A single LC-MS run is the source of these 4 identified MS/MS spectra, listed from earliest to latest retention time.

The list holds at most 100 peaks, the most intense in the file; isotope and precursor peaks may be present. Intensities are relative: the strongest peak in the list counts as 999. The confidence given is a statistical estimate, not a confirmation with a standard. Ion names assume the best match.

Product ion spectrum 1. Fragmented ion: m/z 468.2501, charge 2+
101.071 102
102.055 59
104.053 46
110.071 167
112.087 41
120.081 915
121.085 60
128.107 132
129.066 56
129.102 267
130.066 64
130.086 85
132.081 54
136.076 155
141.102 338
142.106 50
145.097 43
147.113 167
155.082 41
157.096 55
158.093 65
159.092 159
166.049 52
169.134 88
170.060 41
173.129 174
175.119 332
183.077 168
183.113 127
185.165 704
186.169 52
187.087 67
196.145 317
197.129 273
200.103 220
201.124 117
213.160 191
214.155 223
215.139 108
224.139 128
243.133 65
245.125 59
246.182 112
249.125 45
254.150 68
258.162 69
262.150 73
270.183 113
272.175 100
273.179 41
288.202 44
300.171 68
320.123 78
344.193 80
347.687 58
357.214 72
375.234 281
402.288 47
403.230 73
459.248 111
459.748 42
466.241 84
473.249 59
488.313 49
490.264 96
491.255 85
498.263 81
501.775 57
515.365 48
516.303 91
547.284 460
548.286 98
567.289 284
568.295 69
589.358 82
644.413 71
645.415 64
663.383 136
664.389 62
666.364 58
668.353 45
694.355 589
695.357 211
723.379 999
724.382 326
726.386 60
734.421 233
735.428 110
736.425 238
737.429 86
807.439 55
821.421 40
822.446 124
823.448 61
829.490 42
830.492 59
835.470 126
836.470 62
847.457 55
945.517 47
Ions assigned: y1 +R = 175.119; y2 +S = 262.150; y3 +I = 375.234; y4 +D = 490.264; y5 +G = 547.284; y6 +F = 694.355; y7 +L = 807.439; y1-NH3 = 158.093; y2-NH3 = 245.125; b2-H2O = 224.139; a1 = 101.071; a2 = 214.155; parent-H2O 2+ = 459.248; int(FGD) = 320.123; imm. R-NH3 = 112.087; imm. F = 120.081; imm. F iso1 = 121.085; parent-H2O 2+ iso1 = 459.748; y5 iso1 = 548.286; y6 iso1 = 695.357
Putative peptide: QLFGDISR
Assignment confidence: secure, 99%
Next best: none close
Bonds covered: 7 of 7

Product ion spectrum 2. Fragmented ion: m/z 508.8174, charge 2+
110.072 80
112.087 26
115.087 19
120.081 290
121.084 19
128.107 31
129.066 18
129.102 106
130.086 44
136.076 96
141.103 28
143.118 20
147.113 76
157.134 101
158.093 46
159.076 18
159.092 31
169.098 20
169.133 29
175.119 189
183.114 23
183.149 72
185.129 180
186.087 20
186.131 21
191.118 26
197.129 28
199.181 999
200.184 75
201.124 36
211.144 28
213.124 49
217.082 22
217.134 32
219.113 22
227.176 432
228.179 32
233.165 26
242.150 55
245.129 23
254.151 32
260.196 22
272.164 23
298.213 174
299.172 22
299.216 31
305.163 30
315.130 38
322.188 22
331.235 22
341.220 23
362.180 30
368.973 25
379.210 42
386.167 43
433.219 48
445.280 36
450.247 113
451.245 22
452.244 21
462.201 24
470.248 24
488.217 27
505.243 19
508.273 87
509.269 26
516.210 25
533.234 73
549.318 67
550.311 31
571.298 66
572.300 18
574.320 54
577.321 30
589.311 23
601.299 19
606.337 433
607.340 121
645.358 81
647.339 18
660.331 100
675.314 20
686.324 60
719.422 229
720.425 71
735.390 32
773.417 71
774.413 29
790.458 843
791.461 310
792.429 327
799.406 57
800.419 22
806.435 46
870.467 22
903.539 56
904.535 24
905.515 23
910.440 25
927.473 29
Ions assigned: y1 +R = 175.119; y2 +F = 322.188; y3 +G = 379.210; y4 +A = 450.247; y5 +V = 549.318; y6 +G = 606.337; y7 +L = 719.422; y8 +A = 790.458; y9 +I = 903.539; b2 +LI = 227.176; b3 +A = 298.213; y1-NH3 = 158.093; y2-NH3 = 305.163; y3-NH3 = 362.180; y4-NH3 = 433.219; y6-NH3 = 589.311; a2 = 199.181; int(AG) = 129.066; int(IA-CO) = 157.134; int(IA) = 185.129; int(ALG) = 242.150; int(ALGV) = 341.220; imm. R-NH3 = 112.087; imm. F = 120.081; imm. F iso1 = 121.084; int(IA) iso1 = 186.131; a2 iso1 = 200.184; b2 iso1 = 228.179; b3 iso1 = 299.216; y6 iso1 = 607.340; y7 iso1 = 720.425; y8 iso1 = 791.461; y9 iso1 = 904.535
Putative peptide: LIALGVAGFR
Assignment confidence: secure, 99%
Next best: none close
Bonds covered: 9 of 9
Likely interfering peptide: LIFAENAIK/2 at m/z 509.80, with y1 = 147.113; y2 = 260.196; y3 = 331.235; b4 = 445.280; y5 = 574.320; y6 = 645.358; y7 = 792.429; y8 = 905.515

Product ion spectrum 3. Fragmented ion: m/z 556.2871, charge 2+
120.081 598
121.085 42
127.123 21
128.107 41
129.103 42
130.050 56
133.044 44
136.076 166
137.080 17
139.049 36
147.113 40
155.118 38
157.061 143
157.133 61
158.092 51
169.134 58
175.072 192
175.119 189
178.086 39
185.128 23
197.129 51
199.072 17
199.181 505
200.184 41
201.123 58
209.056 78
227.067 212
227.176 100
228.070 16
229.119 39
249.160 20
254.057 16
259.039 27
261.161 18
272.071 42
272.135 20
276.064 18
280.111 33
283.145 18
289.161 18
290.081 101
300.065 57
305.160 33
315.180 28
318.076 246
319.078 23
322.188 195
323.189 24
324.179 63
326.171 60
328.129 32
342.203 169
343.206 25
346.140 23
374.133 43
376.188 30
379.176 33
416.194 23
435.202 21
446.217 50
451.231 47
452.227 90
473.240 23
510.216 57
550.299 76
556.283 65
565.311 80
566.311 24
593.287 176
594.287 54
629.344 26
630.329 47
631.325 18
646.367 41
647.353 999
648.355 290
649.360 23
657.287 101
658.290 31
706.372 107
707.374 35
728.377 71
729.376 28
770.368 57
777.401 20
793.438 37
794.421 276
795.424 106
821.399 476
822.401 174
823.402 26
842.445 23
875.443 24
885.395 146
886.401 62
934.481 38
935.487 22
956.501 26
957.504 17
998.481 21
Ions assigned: y1 +R = 175.119; y3 +GM[Oxidation] = 379.176; y4 +M = 510.216; y5 +F = 657.287; y6 +I = 770.368; y7 +D = 885.395; y8 +I = 998.481; b2 +LI = 227.176; b3 +D = 342.203; y1-NH3 = 158.092; y3-CH4SO = 315.180; y4-CH4SO = 446.217; y5-CH4SO = 593.287; y6-CH4SO = 706.372; y7-CH4SO = 821.399; y8-CH4SO = 934.481; a2 = 199.181; parent 2+ = 556.283; int(DIF) = 376.188; imm. F = 120.081; imm. F iso1 = 121.085; a2 iso1 = 200.184; b3 iso1 = 343.206; y5-CH4SO iso1 = 594.287; y5 iso1 = 658.290; y7 iso1 = 886.401
Putative peptide: LIDIFMGM[Oxidation]R
Assignment confidence: probable, 85%
Next best: LIDIFM[Oxidation]GMR [outside chance, 15%]
The doubt is over which residue is modified.
Bonds covered: 7 of 8
Likely interfering peptide: NEGTLTIIDTGIGMTK/3 at m/z 555.29, with y1 = 147.113; y7 = 707.374; b7 = 729.376; y8 = 822.401; y9 = 935.487

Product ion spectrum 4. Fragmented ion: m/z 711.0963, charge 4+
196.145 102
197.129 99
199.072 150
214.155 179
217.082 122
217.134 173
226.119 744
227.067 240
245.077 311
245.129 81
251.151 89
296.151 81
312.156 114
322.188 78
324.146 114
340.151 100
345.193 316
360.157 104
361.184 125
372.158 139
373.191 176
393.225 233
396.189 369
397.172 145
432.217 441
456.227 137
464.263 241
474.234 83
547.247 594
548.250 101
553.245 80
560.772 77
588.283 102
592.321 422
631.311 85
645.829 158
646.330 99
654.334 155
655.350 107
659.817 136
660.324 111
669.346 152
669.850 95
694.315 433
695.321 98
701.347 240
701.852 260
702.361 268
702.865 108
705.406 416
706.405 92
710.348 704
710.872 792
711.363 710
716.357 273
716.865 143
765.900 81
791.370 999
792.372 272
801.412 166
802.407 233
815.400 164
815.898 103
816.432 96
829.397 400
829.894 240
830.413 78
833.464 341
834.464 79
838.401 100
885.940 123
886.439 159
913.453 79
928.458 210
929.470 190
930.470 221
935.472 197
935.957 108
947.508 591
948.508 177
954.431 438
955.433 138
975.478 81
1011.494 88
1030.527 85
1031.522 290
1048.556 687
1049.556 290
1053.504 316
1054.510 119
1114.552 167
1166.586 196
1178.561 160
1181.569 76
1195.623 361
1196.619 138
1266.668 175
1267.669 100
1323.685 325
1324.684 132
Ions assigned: y3 +ADR = 361.184; y4 +A = 432.217; y5 +D = 547.247; y6 +F = 694.315; y7 +P = 791.370; y7 2+ = 396.189; y8 +Y = 954.431; y9 +V = 1053.504; y10 +L = 1166.586; y15 2+ = 975.478; b2 +ED = 245.077; b13 2+ = 838.401; b2-H2O = 227.067; b3-H2O = 340.151; b4-H2O = 397.172; b9-H2O = 1011.494; b13-H2O 2+ = 829.397; b14-H2O 2+ = 885.940; b14-NH3 2+ = 886.439; b15-H2O 2+ = 935.472; b15-NH3 2+ = 935.957; a2 = 217.082; int(PFD) = 360.157; y5 iso1 = 548.250; y6 iso1 = 695.321; y7 iso1 = 792.372; b13-H2O 2+ iso1 = 829.894; y8 iso1 = 955.433; y9 iso1 = 1054.510
Putative peptide: EDIGINLHHWHWHLVYPFDAADR
Assignment confidence: secure, 99%
Next best: none close
Bonds covered: 10 of 22

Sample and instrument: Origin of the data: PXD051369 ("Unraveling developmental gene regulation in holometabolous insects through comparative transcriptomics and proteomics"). The sample was taken from Bombyx mori. The sample: material: whole animal; time: egg, freshly laid (white); stage: egg. Digestion of the proteins employed trypsin. Which instrument and fragmentation? Orbitrap Exploris 480 and HCD.